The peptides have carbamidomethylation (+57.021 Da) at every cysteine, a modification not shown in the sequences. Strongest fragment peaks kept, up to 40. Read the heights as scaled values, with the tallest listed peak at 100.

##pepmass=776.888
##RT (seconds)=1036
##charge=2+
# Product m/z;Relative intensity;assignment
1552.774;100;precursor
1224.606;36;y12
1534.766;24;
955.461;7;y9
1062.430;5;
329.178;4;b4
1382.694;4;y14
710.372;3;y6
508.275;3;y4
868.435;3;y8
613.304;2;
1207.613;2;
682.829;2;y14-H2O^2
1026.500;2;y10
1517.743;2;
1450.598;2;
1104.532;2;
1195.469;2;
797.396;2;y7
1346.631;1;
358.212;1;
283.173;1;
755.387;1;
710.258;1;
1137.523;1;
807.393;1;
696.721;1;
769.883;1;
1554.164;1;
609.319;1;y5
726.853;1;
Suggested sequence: GLGTPTASASTTPYTK
Estimated probability: 0.99
Cleavages seen: 9 of 15; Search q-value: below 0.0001; Protein: Cytochrome b-c1 complex subunit 2, mitochondrial (PDIGIT_LOCUS4020, A0A9W4U9T1); Location: 183-198; Protein's organism: Periconia digitata; Observed mass: 1551.761 Da

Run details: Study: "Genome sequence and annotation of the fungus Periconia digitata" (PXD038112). Taxon: Periconia digitata. Sample details: strain: Y3 (CNCM I-4278); material: mycelium. Digestion: trypsin. Spectrometer: timsTOF Pro.